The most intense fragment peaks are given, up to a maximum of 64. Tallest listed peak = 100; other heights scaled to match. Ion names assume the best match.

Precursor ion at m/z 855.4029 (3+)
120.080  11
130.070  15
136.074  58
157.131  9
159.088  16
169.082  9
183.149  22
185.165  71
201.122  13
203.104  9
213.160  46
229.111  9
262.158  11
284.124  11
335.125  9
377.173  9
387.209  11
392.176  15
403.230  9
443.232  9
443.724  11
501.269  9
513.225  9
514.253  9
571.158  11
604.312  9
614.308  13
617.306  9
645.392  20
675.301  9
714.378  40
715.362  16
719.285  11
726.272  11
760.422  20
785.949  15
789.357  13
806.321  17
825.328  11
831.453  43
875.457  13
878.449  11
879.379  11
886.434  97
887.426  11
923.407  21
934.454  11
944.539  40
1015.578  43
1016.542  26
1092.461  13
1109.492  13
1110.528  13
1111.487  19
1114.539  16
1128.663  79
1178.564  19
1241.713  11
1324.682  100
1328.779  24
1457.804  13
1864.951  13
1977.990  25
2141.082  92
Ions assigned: 203.104 is y3(2+) +EEK; 886.434 is y7; 443.724 is y7(2+); 1114.539 is y9 +VE; 614.308 is y10(2+) +I; 1324.682 is y11 +P; 923.407 is b8; 1109.492 is b9 +W; 130.070 is y2-NH3(2+); 675.301 is y5-NH3; 806.321 is b7-H2O; 514.253 is VWMP internal; 136.074 is imm Y
Call: TESDYEVVWMPIVEPPWTEEK
Chance of being right: 90%
Mods: none | Calculated monoisotopic mass: 2563.1829 Da | Precursor mass error: +1.6 ppm | Protein: Protein SIEVE ELEMENT OCCLUSION B (E6C27_scaffold501G001880, A0A5A7V141)

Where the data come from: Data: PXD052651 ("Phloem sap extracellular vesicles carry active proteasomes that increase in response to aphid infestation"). Biological source: Cucumis melo var. momordica. Sample details: material: phloem sap extracellular vesicles. Proteolytic enzyme: trypsin. Instrument: TripleTOF 5600.